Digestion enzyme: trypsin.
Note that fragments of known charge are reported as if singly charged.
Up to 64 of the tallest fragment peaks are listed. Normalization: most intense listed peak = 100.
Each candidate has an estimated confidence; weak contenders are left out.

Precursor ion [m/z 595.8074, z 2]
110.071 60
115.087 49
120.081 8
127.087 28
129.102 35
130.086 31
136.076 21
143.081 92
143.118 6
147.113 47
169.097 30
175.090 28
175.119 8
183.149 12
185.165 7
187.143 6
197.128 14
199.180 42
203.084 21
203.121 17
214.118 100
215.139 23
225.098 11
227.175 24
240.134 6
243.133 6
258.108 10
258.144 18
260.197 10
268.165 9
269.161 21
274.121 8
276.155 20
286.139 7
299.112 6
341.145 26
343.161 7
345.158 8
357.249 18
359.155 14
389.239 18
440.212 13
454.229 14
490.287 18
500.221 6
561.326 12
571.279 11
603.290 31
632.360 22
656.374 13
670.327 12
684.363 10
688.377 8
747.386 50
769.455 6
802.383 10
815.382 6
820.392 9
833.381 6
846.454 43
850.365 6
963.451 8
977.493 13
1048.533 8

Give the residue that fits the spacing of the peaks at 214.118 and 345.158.
Observed difference: 131.040. Matching residue: methionine (M). Residue mass: 131.040.

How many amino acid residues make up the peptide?
Residue count: 12.

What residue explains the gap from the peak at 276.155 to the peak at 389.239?
Taking the difference yields 113.084, in agreement with leucine or isoleucine (L/I), residue mass 113.084.

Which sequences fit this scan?
#1 AAAMVDAATIEK | very high, 99%

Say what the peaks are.
b3	214.12
b2	143.08
y7	747.39
a2	115.09
y1	147.11
y8	846.45
y1-H2O	129.10
y1-NH3	130.09
internal-AM-CO	175.09
internal-TI	215.14
y6	632.36
internal-AM	203.08
y2	276.16
y4	490.29
y2-H2O	258.14
y3	389.24
internal-DAAT	359.16
internal-TI-H2O	197.13
y9	977.49
y5	561.33
b9	802.38
internal-DAA	258.11
internal-AAM	274.12
b4	345.16
y10	1048.53
internal-VDA	286.14
internal-TI-CO	187.14
internal-IE	243.13

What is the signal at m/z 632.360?
The peak at m/z 632.360 is the ion y6, which here means the last 6 residues (AATIEK), charge 1+.

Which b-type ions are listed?
b2, b3, b4 and b9.

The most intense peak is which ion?
What appears at m/z 214.118 is b3, namely the first 3 residues (AAA), charge 1+.